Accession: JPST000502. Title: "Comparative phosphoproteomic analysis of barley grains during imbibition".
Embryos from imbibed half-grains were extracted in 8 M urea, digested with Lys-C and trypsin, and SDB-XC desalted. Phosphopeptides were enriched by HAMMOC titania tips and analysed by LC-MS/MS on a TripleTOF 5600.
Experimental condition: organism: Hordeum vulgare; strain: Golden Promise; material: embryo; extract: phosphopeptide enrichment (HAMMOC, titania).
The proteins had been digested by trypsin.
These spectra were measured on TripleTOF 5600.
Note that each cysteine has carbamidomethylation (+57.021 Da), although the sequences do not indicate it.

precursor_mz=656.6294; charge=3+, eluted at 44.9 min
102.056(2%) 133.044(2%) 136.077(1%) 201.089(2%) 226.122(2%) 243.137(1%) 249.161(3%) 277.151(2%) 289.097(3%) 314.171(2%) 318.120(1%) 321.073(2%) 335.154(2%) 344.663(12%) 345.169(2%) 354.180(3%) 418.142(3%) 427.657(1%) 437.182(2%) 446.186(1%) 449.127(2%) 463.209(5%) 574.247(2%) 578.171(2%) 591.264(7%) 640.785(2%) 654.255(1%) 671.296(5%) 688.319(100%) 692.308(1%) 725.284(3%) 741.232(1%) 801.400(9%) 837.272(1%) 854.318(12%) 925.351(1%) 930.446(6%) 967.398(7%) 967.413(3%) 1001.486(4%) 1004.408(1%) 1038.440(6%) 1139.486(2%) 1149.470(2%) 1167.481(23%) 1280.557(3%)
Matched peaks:
m/z 102.06: immonium E
m/z 133.04: immonium C(cam)
m/z 136.08: immonium Y
m/z 201.09: int. AE
m/z 249.16: a2
m/z 277.15: b2
m/z 289.10: int. CQ
m/z 314.17: int. ELA
m/z 318.12: y2-17
m/z 335.15: y2
m/z 344.66: y5^2+
m/z 354.18: int. PQQ
m/z 418.14: int. CQE
m/z 437.18: b3
m/z 446.19: y3-17
m/z 449.13: int. CCQ
m/z 463.21: y3
m/z 574.25: y4-17
m/z 578.17: int. CCQE
m/z 591.26: y4
m/z 671.30: y5-17
m/z 688.32: y5
m/z 725.28: b5
m/z 801.40: y6
m/z 854.32: b6
m/z 930.45: y7
m/z 967.40: b7
m/z 1001.49: y8
m/z 1038.44: b8
m/z 1139.49: a9
m/z 1149.47: b9-18
m/z 1167.48: b9
m/z 1280.56: b10
Best match: LYCCQELAEIPQQCR 99%
PTMs: only the fixed ones | Chemical formula: C81H130N24O27S3 | Precursor mass error: -1.8 ppm | Measured neutral mass: 1966.866 Da | Residues the ladder does not order: L1-Y2, C4-Q5, C14-R15